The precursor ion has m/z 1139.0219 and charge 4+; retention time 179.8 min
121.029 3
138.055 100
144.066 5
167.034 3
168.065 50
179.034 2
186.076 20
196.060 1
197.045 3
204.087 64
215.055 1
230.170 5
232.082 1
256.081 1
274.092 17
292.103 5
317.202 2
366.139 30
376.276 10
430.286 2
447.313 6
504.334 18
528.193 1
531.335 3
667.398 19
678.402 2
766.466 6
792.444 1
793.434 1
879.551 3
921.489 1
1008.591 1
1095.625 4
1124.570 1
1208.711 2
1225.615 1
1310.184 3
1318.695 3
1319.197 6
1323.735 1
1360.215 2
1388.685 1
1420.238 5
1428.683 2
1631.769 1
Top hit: (+229.16)-SLTFNETYQDISELVYGAK(+229.16) plus an N-glycan near 1915 Da; its composition is open, taking the precursor as the M+2 isotope peak (90%)
Neutral mass: 4552.058 Da
Identified fragments: 138.055 HexNAc fragment oxonium, 144.066 HexNAc fragment oxonium, 168.065 HexNAc-2H2O oxonium, 186.076 HexNAc-H2O oxonium, 204.087 HexNAc oxonium, 230.170 cleaved tag, 317.202 b1, 366.139 HexHexNAc oxonium, 376.276 y1, 430.286 b2, 447.313 y2, 504.334 y3, 528.193 Hex2HexNAc oxonium, 531.335 b3, 667.398 y4, 678.402 b4, 766.466 y5, 792.444 b5, 879.551 y6, 921.489 b6, 1008.591 y7, 1095.625 y8, 1208.711 y9, 1318.695 Y0(2+), 1319.197 Y0(2+) iso1, 1323.735 y10, 1420.238 Y1(2+), 1428.683 b10

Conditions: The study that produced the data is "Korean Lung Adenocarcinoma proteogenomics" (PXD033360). The specimen is from Homo sapiens. Recorded for this sample: material: lung tissue; clinical group: never-smoker lung adenocarcinoma without EGFR or ALK alteration; extract: tryptic peptides, high-pH reversed-phase fraction, global proteome; fraction: 16. The protease here was trypsin. Precursors were fragmented using HCD; instrument: Q Exactive.